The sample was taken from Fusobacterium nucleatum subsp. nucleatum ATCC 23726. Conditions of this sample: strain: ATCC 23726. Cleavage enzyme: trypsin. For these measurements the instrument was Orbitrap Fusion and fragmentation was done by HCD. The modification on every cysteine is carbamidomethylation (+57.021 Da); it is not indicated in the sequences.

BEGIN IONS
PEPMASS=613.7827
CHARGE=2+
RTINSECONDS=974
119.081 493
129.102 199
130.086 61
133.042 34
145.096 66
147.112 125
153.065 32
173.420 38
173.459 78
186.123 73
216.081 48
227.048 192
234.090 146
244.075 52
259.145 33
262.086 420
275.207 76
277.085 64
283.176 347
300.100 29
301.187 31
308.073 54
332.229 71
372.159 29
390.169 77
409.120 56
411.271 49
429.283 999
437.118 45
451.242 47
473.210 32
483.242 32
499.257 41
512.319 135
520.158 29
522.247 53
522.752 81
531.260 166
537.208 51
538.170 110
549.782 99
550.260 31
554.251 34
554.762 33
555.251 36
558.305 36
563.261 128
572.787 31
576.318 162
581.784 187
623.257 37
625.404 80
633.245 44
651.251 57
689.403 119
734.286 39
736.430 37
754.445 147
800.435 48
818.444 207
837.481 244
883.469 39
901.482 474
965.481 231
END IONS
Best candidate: TCM[Oxidation]ELM[Oxidation]PGKK - confident
Mods: oxidation on M3 and oxidation on M6 | Chemical formula: C49H87N13O17S3 | Theoretical neutral mass: 1225.5505 Da | Backbone bonds with an ion: 9 of 9 | Species: Fusobacterium nucleatum | Stretches of unproven order: none
Ion assignments: 129.102 -> y_1-H2O, 130.086 -> y_1-NH3, 133.042 -> C(cam) immonium, 147.112 -> y_1, 186.123 -> internal GK, 234.090 -> a_2, 244.075 -> b_2-H2O, 262.086 -> b_2, 275.207 -> y_2, 277.085 -> internal M[Oxidation]E, 283.176 -> internal PGK, 308.073 -> internal CM[Oxidation], 332.229 -> y_3, 372.159 -> internal M[Oxidation]EL-H2O, 390.169 -> internal M[Oxidation]EL, 409.120 -> b_3, 411.271 -> y_4-H2O, 429.283 -> y_4, 437.118 -> internal CM[Oxidation]E, 451.242 -> y_8-CH4SO 2+, 483.242 -> y_8 2+, 512.319 -> y_5-CH4SO, 520.158 -> b_4-H2O, 531.260 -> y_9-CH4SO 2+, 537.208 -> internal M[Oxidation]ELM[Oxidation], 538.170 -> b_4, 554.251 -> y_9-H2O 2+, 563.261 -> y_9 2+, 576.318 -> y_5, 581.784 -> precursor-CH4SO 2+, 623.257 -> a_5, 625.404 -> y_6-CH4SO, 633.245 -> b_5-H2O, 651.251 -> b_5, 689.403 -> y_6, 734.286 -> b_6-CH4SO, 754.445 -> y_7-CH4SO, 800.435 -> y_7-H2O, 818.444 -> y_7, 901.482 -> y_8-CH4SO, 965.481 -> y_8